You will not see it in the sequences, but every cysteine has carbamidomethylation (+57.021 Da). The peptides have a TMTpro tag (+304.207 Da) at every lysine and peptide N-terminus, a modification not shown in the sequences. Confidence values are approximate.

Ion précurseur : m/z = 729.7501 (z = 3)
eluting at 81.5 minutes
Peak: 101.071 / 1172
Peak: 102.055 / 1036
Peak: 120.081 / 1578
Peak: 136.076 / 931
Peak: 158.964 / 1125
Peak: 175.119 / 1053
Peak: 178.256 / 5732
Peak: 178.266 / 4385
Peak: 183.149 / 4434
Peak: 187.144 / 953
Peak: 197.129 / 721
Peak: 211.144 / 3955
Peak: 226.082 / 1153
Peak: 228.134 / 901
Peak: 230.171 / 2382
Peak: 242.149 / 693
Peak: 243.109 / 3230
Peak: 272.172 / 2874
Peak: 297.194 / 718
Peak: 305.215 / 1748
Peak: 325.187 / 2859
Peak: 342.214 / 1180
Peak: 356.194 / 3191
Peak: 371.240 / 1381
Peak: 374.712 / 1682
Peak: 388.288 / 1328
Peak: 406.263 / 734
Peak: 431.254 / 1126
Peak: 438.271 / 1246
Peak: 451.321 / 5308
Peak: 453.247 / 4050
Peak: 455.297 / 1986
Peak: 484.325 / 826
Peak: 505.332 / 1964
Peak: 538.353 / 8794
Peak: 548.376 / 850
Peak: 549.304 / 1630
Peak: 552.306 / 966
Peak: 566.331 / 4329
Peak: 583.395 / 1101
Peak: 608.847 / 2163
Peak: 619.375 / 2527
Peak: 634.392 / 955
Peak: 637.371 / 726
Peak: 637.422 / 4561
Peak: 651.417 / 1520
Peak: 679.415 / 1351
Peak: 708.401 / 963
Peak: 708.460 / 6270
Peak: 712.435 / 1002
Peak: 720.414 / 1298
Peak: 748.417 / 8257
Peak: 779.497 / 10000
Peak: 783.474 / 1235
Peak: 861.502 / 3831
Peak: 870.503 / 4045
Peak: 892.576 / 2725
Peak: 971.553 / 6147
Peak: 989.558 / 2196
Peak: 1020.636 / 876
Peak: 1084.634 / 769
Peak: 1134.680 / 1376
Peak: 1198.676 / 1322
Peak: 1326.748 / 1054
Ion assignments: 748.417 = b(4); 971.553 = y(9); 870.503 = y(8); 861.502 = b(5); 356.194 = int LQN; 272.172 = y(2); 619.375 = b(3); 989.558 = b(6); 505.332 = b(2); 305.215 = cleaved tag; 371.240 = y(3); 1198.676 = y(11); 720.414 = y(13)^2+; 783.474 = y(7); 101.071 = immonium Q; 583.395 = y(5); 1326.748 = y(12); 175.119 = y(1); 102.055 = immonium E; 712.435 = y(6); 484.325 = y(4); 1084.634 = y(10); 406.263 = b(1)
Leading candidate: TVNELQNLTSAEVIVPR
Posterior probability: 0.99
Chemical formula: C89[13C]7H164N24[15N]2O31
Error: +2.4 ppm
Measured neutral mass: 2186.228 Da
Residues whose order the peaks leave open: none

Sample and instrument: Taxon: Mus musculus. Proteolysis was carried out with trypsin. Instrument: Orbitrap Fusion Lumos; fragmentation: HCD.